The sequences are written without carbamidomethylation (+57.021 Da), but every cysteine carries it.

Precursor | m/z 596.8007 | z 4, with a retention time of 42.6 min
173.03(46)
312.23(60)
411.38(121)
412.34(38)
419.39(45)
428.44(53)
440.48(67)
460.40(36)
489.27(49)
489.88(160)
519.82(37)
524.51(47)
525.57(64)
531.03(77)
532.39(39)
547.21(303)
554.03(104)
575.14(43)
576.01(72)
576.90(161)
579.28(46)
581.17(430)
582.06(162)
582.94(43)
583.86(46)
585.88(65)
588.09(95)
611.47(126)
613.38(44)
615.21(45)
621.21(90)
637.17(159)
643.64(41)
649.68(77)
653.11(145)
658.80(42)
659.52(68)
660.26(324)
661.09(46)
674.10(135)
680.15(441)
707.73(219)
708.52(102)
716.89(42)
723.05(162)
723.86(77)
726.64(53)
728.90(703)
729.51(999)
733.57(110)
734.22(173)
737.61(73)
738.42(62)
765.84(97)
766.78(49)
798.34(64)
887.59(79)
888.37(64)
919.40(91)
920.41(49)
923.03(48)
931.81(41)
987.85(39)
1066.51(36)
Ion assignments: 312.23 [y2+ +HR]; 411.38 [y3+ +V]; 524.51 [y4+ +L]; 611.47 [y5+ +S]; 726.64 [y6+ +D]; 660.26 [y11++]; 733.57 [y12++ +F]; 680.15 [y17+++]; 728.90 [y18+++ +M(+15.99)]; 1066.51 [b9+]; 765.84 [b13++]; 554.03 [b14+++ +E]; 887.59 [b15++ +D]; 621.21 [b16+++ +S]; 987.85 [b17++ +L]; 674.10 [y17-H2O+++ or y17-NH3+++]; 919.40 [b8+ or y15++]; 412.34 [y3+ iso1]
Proposed sequence: SLM(+15.99)EANKEFLGRHEDSLVHR
Posterior probability: 99%
Next best: none
Mods: oxidation on M3
Chemical formula: C101H162N32O33S
Precursor error: +1.4 ppm
Intensity explained: 35%
Cleavages seen: 10 of 19
Observed mass: 2383.174 Da
Order not shown by the fragments: S1-L2, E4-E8, L10-H13, H19-R20

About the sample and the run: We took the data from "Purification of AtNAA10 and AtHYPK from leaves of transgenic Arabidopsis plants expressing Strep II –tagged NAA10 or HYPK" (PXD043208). The biological source of the sample is Arabidopsis thaliana. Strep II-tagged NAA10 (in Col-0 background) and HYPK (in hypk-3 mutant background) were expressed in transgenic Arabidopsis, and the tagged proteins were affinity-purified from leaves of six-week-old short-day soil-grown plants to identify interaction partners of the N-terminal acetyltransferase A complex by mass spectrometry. Conditions of this sample: material: leaf; time: 6 weeks after germination; medium: soil, short-day; extract: Strep-Tactin XT affinity pull-down eluate. Proteolytic enzyme: trypsin. MS/MS on Q Exactive HF, fragmentation by CID. Fragment masses are of low resolution, good to about 0.5 m/z.